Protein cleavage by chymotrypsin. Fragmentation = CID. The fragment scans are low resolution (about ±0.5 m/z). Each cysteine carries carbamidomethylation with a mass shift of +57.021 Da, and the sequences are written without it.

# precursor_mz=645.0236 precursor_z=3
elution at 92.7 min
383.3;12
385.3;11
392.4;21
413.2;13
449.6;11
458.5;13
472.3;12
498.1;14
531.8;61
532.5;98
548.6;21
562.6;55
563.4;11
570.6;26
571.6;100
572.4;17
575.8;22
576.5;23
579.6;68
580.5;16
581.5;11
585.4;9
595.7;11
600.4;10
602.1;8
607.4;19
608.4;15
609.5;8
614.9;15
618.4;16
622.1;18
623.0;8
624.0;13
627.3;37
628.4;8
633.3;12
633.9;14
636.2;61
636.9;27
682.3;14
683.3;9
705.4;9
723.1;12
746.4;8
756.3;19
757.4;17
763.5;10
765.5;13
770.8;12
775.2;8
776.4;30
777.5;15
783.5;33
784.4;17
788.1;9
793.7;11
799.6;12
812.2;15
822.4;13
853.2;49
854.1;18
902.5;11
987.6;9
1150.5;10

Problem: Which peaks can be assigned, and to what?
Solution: 385.3 = y3, 392.4 = y7++, 472.3 = y4, 575.8 = b12++, 579.6 = y10++, 585.4 = y5, 600.4 = b7-H2O, 614.9 = y11++, 618.4 = b7, 705.4 = b8, 763.5 = y14++, 765.5 = y7-H2O, 775.2 = b16++, 776.4 = b9, 777.5 = b9 iso1, 783.5 = y7, 784.4 = y7 iso1, 812.2 = y15++, 853.2 = b17++, 987.6 = b11, 1150.5 = b12

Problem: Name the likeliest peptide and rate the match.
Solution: PAAAPPLSAPNYPTISRPL (confident, 99%)